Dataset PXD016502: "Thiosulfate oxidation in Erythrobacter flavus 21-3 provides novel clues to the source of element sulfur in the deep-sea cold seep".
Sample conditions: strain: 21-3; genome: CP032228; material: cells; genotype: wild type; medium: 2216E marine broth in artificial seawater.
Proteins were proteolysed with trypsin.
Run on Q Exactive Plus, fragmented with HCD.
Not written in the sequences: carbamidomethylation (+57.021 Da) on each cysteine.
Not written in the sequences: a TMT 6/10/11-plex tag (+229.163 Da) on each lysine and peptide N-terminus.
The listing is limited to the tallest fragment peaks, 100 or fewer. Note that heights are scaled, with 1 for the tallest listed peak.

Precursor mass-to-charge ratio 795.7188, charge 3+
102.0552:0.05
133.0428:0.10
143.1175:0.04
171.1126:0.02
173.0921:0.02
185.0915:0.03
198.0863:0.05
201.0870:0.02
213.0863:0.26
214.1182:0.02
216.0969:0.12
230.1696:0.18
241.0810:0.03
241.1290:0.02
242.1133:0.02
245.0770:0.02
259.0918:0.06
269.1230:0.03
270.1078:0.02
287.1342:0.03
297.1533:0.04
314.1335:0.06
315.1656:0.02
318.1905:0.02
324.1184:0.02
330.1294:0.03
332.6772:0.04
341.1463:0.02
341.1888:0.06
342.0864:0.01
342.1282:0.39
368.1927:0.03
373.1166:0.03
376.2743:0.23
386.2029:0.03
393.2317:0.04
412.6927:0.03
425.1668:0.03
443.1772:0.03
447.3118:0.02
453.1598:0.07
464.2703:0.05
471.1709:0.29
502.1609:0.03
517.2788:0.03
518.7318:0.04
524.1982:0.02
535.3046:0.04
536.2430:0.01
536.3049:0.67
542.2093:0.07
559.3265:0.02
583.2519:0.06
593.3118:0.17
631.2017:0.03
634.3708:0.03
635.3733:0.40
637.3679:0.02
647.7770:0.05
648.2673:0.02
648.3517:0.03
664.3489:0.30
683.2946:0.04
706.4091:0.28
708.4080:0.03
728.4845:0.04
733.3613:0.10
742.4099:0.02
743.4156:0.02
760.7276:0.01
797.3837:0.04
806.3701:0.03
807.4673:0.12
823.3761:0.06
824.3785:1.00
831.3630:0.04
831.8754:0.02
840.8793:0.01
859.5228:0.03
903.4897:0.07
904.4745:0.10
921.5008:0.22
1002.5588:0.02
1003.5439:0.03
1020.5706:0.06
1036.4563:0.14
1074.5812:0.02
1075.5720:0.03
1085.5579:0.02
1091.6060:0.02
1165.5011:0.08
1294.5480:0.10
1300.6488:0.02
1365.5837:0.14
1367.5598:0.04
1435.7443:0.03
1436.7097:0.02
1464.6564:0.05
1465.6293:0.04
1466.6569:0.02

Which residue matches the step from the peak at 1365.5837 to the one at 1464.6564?
The separation is 99.0727, consistent with valine (V) at residue mass 99.0684.

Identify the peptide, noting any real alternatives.
- YAEACPDEEAVNTAVCK 99%

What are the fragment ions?
m/z 102.0552: imm E
m/z 133.0428: imm C(cam)
m/z 143.1175: int AV-CO
m/z 171.1126: int AV
m/z 173.0921: int TA
m/z 185.0915: int PD-CO
m/z 198.0863: int NT-H2O
m/z 201.0870: int AE
m/z 213.0863: int PD
m/z 214.1182: int VN
m/z 216.0969: int NT
m/z 230.1696: tag ion
m/z 241.0810: int EE-H2O
m/z 245.0770: int DE
m/z 259.0918: int EE
m/z 269.1230: int NTA-H2O
m/z 287.1342: int NTA
m/z 297.1533: int VNT-H2O
m/z 315.1656: int VNT
m/z 318.1905: y3^2
m/z 324.1184: int PDE-H2O
m/z 330.1294: int EEA
m/z 342.1282: int PDE
m/z 373.1166: int CPD
m/z 376.2743: y1
m/z 386.2029: int AVNT
m/z 393.2317: b1
m/z 464.2703: b2
m/z 471.1709: int PDEE
m/z 502.1609: int CPDE
m/z 536.3049: y2
m/z 542.2093: int PDEEA
m/z 593.3118: b3
m/z 635.3733: y3
m/z 664.3489: b4
m/z 706.4091: y4
m/z 806.3701: b5-H2O
m/z 824.3785: b5
m/z 903.4897: y6-H2O
m/z 904.4745: y6-NH3
m/z 921.5008: y6
m/z 1002.5588: y7-H2O
m/z 1003.5439: y7-NH3
m/z 1020.5706: y7
m/z 1036.4563: b7
m/z 1074.5812: y8-NH3
m/z 1091.6060: y8
m/z 1165.5011: b8
m/z 1294.5480: b9
m/z 1365.5837: b10
m/z 1464.6564: b11

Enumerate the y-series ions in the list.
y1, y2, y3, y4, y6, y7 and y8.

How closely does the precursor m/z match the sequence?
The m/z calculates to 795.7204, so the error is -2.0 ppm.

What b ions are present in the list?
b1, b2, b3, b4, b5, b7, b8, b9, b10 and b11.